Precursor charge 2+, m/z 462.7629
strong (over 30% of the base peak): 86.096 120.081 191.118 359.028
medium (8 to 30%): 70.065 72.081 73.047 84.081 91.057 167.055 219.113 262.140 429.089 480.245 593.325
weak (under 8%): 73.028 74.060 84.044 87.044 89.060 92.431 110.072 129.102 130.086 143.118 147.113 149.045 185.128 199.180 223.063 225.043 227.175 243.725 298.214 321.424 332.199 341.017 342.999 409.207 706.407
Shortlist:
1) AFLLAFDK (prob. 0.50)
2) AFLIAFDK (prob. 0.50)
The sequence fits with Ile and with Leu.
Fragment assignments for the leading candidate:
120.081: F immonium
86.096: L/I immonium
191.118: a2+
219.113: b2+
480.245: y4+
262.140: y2+
593.325: y5+
84.081: K-NH3 immonium
129.102: y1-H2O+
409.207: y3+
147.113: y1+
199.180: internal-LL-CO
706.407: y6+
227.175: internal-LL
130.086: y1-NH3+
185.128: internal-LA
298.214: internal-LLA
332.199: b3+

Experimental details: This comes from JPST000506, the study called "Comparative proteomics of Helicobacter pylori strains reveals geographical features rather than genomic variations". Sample details: organism: Helicobacter pylori. Cleavage enzyme: trypsin.